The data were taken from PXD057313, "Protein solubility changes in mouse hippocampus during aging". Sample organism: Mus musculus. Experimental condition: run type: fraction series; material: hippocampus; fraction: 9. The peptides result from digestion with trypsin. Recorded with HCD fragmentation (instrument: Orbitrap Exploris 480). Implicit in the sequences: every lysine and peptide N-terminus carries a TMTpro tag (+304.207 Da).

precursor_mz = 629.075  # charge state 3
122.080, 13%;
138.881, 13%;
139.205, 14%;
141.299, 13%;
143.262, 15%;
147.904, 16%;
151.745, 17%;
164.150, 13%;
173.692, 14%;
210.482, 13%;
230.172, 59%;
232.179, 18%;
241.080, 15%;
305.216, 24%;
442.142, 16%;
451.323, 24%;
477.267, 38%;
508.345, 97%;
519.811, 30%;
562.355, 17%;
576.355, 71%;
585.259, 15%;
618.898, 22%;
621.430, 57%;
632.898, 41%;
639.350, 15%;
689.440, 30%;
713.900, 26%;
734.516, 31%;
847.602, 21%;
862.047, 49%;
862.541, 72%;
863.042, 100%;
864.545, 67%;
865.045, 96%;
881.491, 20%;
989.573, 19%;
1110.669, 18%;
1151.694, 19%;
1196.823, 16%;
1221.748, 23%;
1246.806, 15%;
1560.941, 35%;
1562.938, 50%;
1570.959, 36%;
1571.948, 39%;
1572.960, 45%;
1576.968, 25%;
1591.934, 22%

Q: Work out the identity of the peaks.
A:
ion	m/z
y(1) +K	451.323
y(2) +G	508.345
y(3) +I	621.430
y(4) +L	734.516
y(5) +L	847.602
b(2) +GD	477.267
b(4)²⁺ +KE	519.811
b(5) +L	1151.694
b(5)²⁺	576.355
b(6)²⁺ +L	632.898
b(7)²⁺ +I	689.440
whole tag	305.216

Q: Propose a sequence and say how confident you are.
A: GDKELLIGK
Assignment confidence: confident, 99%
Next best: -

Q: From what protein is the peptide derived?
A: Fibrinogen alpha chain (Fga, E9PV24), residues 385 to 393 (not unique: other genes encoding it, 1).

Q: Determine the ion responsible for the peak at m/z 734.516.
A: The ion observed at m/z 734.516 is y(4). It represents the last 4 residues (LIGK), charge 1+.

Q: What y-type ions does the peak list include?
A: y1, y2, y3, y4 and y5.

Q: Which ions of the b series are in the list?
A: b2, b4, b5, b6 and b7.